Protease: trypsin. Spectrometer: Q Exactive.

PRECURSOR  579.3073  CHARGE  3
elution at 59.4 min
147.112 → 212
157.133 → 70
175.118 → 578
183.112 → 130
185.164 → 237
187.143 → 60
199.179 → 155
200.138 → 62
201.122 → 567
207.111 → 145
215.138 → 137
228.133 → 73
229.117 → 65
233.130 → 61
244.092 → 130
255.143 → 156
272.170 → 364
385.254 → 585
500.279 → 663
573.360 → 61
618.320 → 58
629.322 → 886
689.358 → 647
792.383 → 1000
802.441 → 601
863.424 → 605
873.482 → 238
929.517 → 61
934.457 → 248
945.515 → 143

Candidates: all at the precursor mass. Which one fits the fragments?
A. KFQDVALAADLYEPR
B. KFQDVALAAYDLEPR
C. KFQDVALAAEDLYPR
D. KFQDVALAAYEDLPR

D fits best.

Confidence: almost certain, 99%
Ions assigned: {"175.118": "y1", "201.122": "int(DL-CO)", "229.117": "int(DL)", "244.092": "int(QD)", "255.143": "y2-NH3", "272.170": "y2", "385.254": "y3", "500.279": "y4", "618.320": "b5", "629.322": "y5", "689.358": "b6", "792.383": "y6", "802.441": "b7", "863.424": "y7", "873.482": "b8", "934.457": "y8"}